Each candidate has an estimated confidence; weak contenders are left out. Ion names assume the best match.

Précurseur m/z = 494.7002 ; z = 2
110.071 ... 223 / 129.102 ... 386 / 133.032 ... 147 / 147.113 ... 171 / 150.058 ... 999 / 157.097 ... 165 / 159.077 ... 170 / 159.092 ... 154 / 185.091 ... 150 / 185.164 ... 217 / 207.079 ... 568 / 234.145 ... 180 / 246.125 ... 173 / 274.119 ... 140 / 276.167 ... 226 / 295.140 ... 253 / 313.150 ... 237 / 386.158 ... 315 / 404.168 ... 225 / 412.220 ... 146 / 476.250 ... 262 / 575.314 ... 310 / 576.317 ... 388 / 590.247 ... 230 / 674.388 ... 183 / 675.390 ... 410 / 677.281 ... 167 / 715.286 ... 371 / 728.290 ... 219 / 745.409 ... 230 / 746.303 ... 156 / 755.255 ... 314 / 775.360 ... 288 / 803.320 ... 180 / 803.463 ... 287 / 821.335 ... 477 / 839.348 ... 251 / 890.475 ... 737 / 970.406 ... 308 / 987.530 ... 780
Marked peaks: 150.058 -> y1 | 207.079 -> y2 | 404.168 -> b3 | 839.348 -> b8 | 386.158 -> b3-H2O | 590.247 -> b5-H2O | 677.281 -> b6-H2O | 821.335 -> b8-H2O | 110.071 -> immonium H
Peptide: EHHFGSSGM
Certainty: 60%

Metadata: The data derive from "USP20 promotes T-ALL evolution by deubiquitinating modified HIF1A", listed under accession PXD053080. Sample origin: Homo sapiens. The proteins were cleaved with trypsin. MS/MS acquired on Orbitrap Exploris 480. Fragments with a clear isotope pattern were recalculated as singly charged ions.